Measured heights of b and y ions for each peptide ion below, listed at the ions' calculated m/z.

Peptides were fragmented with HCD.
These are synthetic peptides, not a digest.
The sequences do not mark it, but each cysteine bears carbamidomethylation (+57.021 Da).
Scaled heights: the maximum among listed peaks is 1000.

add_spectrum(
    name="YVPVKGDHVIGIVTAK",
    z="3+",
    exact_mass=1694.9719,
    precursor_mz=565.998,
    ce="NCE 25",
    peak_mz=[147.113,218.150,263.139,319.198,351.231,360.192,400.766,418.266,448.735,469.295,498.269,531.350,554.811,555.319,583.322,588.372,619.367,639.864,644.377,668.901,701.456,717.427,766.962,775.440,800.524,896.462,937.583,995.531,1052.610,1109.631,1237.726],
    int=[9,6,145,10,2,2,5,8,21,7,24,5,6,11,2,49,60,1,9,18,84,1000,8,2,13,11,7,1,1,10,2],
    label=["y1","y2","b2","y3","y7++","b3","y8++","y4","b8++","y9++","b9++","y5","b10++","y11++","b11++","y6","y12++","b12++","b6","y13++","y7","y14++","y15++","b15++","y8","b8","y9","b9","y10","y11","y12"]
)

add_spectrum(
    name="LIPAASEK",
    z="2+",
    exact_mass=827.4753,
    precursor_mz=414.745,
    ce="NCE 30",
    peak_mz=[147.113,227.175,276.155,301.661,363.187,434.225,505.262,602.314,682.377],
    int=[110,142,24,937,87,166,180,1000,26],
    label=["y1","b2","y2","y6++","y3","y4","y5","y6","b7"]
)

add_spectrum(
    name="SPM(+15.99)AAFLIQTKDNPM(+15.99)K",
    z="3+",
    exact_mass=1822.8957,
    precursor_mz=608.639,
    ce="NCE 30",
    peak_mz=[147.113,185.092,294.148,332.127,391.201,403.165,425.210,474.202,489.240,505.244,545.782,602.324,602.823,620.271,621.270,675.858,711.376,717.358,734.354,746.895,748.366,820.413,847.438,849.413,977.472,1090.556,1203.640],
    int=[358,505,62,219,409,322,146,250,195,344,337,312,131,348,427,461,613,196,639,1000,355,703,150,670,411,385,135],
    label=["y1","b2","y2","b3","y3","b4","y7++","b5","y8++","y4","y9++","y10++","b11++","y5","b6","y11++","y12++","b13++","b7","y13++","y6","y14++","b8","y7","y8","y9","y10"]
)

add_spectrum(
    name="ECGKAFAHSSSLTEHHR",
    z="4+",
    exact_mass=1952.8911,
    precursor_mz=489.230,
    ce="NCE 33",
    peak_mz=[156.593,175.119,225.122,289.643,290.081,312.178,340.167,396.709,397.527,421.206,440.225,449.237,483.741,493.908,527.257,555.613,578.279,595.787,608.957,631.305,679.327,693.302,704.839,740.358,792.411,879.443,966.475,1053.507],
    int=[72,949,695,56,115,932,279,102,345,126,191,1000,321,184,682,178,756,419,56,256,886,66,168,290,120,239,180,265],
    label=["y2++","y1","y3++","y4++","b2","y2","y5++","y6++","y10+++","y11+++","y7++","y3","y8++","y13+++","y9++","y15+++","y4","y10++","y16+++","y11++","y5","b6","y12++","y13++","y6","y7","y8","y9"]
)

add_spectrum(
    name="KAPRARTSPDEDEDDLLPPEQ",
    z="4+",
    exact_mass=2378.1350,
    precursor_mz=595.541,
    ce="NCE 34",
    peak_mz=[147.076,373.172,442.225,470.225,523.581,540.799,561.924,583.309,605.320,662.834,727.355,784.869,842.382,898.924,955.466],
    int=[369,177,20,634,33,146,52,54,56,213,105,126,1000,293,87],
    label=["y1","y3","b12+++","y4","b14+++","b10++","b15+++","y5","b11++","b12++","b13++","b14++","b15++","b16++","b17++"]
)

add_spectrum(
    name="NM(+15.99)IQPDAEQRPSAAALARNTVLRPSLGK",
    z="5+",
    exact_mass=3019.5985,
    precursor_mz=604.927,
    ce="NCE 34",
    peak_mz=[147.113,159.113,204.134,251.155,262.086,317.218,375.170,501.303,503.228,608.027,656.396,660.060,702.747,712.938,745.761,769.440,783.976,807.782,819.494,840.133,911.536,1043.446],
    int=[172,17,74,27,1000,9,188,52,31,27,14,107,218,28,134,374,39,556,33,679,112,19],
    label=["y1","y3++","y2","y5++","b2","y3","b3","y5","b4","y18+++","y12++","y19+++","y20+++","y13++","y21+++","y22+++","y15++","y23+++","y16++","y24+++","y18++","b9"]
)

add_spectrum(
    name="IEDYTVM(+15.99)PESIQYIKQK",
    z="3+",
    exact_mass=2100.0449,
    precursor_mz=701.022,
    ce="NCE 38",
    peak_mz=[147.113,243.134,275.171,358.161,403.266,516.350,521.224,617.346,622.272,679.414,690.863,721.340,807.472,920.556,1007.588,1136.631,1233.684,1380.719],
    int=[166,806,444,558,824,379,26,236,57,426,96,36,290,128,315,109,1000,86],
    label=["y1","b2","y2","b3","y3","y4","b4","y10++","b5","y5","y11++","b6","y6","y7","y8","y9","y10","y11"]
)

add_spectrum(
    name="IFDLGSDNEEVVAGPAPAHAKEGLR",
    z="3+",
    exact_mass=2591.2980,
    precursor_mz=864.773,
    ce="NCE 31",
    peak_mz=[175.119,261.160,288.203,345.224,376.187,489.778,573.823,602.333,637.852,673.399,687.386,736.920,810.458,865.963,922.984,978.548,980.498,995.979,1024.014,1049.585,1052.525,1109.067,1146.638,1166.580,1203.659,1219.548,1240.114,1274.696,1373.765],
    int=[416,294,47,188,1000,298,119,379,433,146,301,173,138,105,144,458,694,72,164,119,577,185,334,300,589,45,63,522,272],
    label=["y1","b2","y2","y3","b3","y9++","y11++","y12++","y13++","y6","y14++","y15++","y7","y17++","y18++","y9","y19++","b20++","y20++","y10","y21++","y22++","y11","y23++","y12","b11","y24++","y13","y14"]
)

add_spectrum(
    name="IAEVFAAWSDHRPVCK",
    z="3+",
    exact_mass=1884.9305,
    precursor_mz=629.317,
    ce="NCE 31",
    peak_mz=[147.113,185.128,307.143,314.171,398.716,413.239,499.745,503.265,592.785,628.304,659.366,663.822,692.344,737.356,786.891,796.425,851.412,870.420,886.930,998.484,1184.563,1255.600,1326.637,1473.706],
    int=[327,837,153,604,88,54,79,213,308,484,127,513,31,1000,465,618,761,23,563,300,252,156,87,31],
    label=["y1","b2","y2","b3","y6++","b4","y8++","y4","y9++","y10++","y5","y11++","b12++","y12++","y13++","y6","y14++","b15++","y15++","y8","y9","y10","y11","y12"]
)

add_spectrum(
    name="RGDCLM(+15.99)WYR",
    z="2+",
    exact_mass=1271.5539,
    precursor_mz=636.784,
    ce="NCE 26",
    peak_mz=[175.119,329.157,375.157,468.197,602.271,749.307,935.386,944.412,1098.450,1116.460],
    int=[558,1000,49,64,54,285,293,532,321,169],
    label=["y1","b3","b6++","b7++","b5","b6","b7","y6","b8","y8"]
)

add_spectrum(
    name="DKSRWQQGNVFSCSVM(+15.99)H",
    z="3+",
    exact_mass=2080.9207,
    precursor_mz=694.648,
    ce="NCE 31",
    peak_mz=[156.077,244.129,244.135,303.112,325.125,331.161,368.641,401.204,402.181,442.175,465.233,487.262,489.213,493.744,550.765,600.299,649.243,673.834,717.350,736.275,797.365,801.400,840.881,876.391,883.344,890.415,919.907,929.459,982.412,986.480,1096.455,1100.523,1153.476,1199.592],
    int=[1000,69,69,495,31,13,40,74,93,77,108,75,219,157,779,480,231,101,44,673,21,175,22,32,643,34,99,112,98,92,36,202,55,117],
    label=["y1","b2","b4++","y2","y5++","b3","y6++","b6++","y3","y7++","b7++","b4","y4","b8++","b9++","b10++","y5","b11++","b12++","y6","b13++","b6","b14++","y14++","y7","b15++","y15++","b7","y8","b8","y9","b9","y10","b10"]
)

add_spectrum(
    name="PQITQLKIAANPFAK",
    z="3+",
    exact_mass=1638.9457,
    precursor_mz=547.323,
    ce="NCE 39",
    peak_mz=[147.113,183.113,218.150,226.119,339.203,365.218,440.250,461.790,462.271,568.309,576.314,589.848,647.351,651.382,681.393,707.924,718.388,809.488,831.472,959.567,1064.646,1072.651,1301.758],
    int=[389,35,361,1000,402,96,144,31,763,284,192,67,246,53,242,55,597,33,358,139,39,83,31],
    label=["y1","y3++","y2","b2","b3","y3","b4","b8++","y4","b5","y5","b11++","y6","y12++","b6","y13++","y7","b7","y8","y9","b10","y10","y12"]
)

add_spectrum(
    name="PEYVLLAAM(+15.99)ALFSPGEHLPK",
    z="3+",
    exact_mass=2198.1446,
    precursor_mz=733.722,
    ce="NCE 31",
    peak_mz=[147.113,227.103,244.166,357.250,389.216,390.166,432.732,489.234,494.309,506.267,562.809,598.327,602.318,671.845,680.373,715.403,742.882,777.425,786.440,799.424,855.966,857.477,864.457,978.500,987.032,1004.512,1011.526,1075.549,1124.610,1195.647],
    int=[372,672,520,103,326,527,138,336,103,243,109,98,357,83,146,674,131,827,411,122,133,461,762,246,133,241,1000,358,291,235],
    label=["y1","b2","y2","y3","y7++","b3","y8++","b4","y4","y9++","y10++","y11++","b5","y12++","y6","b6","y14++","y7","b7","y15++","y16++","b8","y8","b18++","y18++","b9","y9","b10","y10","y11"]
)